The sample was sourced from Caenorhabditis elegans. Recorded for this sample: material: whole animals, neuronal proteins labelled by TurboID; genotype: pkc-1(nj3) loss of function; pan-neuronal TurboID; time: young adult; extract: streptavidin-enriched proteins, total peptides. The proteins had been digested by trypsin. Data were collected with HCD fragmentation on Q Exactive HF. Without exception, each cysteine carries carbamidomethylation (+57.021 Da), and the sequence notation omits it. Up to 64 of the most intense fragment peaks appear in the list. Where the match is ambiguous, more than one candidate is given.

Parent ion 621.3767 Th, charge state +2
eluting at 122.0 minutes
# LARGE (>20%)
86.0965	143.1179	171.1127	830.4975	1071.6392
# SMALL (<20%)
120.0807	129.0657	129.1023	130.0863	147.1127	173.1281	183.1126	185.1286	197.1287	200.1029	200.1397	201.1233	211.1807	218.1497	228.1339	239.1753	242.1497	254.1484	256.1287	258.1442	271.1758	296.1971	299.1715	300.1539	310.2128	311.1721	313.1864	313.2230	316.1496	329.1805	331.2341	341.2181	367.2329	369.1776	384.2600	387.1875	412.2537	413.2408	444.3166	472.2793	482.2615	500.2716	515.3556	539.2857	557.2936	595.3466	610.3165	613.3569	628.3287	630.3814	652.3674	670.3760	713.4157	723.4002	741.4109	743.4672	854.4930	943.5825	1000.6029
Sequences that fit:
#1 AVAGLSLDAILAK (near certain, 99%)
Theoretical neutral mass: 1240.7391 Da | Intensity explained: 82% | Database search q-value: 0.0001 | From protein: Large ribosomal subunit protein eL24 (rpl-24, O01868) | Protein positions: 84-96 | Precursor neutral mass: 1240.739 Da | Order not fixed by the main ion series: A1-V2
Assignments: 147.1127: y1, 218.1497: y2, 331.2341: y3, 444.3166: y4, 515.3556: y5, 630.3814: y6, 743.4672: y7, 830.4975: y8, 943.5825: y9, 1000.6029: y10, 1071.6392: y11, 171.1127: b2, 242.1497: b3, 299.1715: b4, 412.2537: b5, 129.1023: y1-H2O, 130.0863: y1-NH3, 200.1397: y2-H2O, 201.1233: y2-NH3, 313.2230: y3-H2O, 613.3569: y6-NH3, 143.1179: a2, 271.1758: a4, 384.2600: a5, 129.0657: internal-AG, 185.1286: internal-AI, 228.1339: internal-VAG, 258.1442: internal-GLS, 300.1539: internal-LDA, 316.1496: internal-SLD, 329.1805: internal-AGLS, 341.2181: internal-VAGL, 387.1875: internal-SLDA, 413.2408: internal-LDAI, 86.0965: imm L/I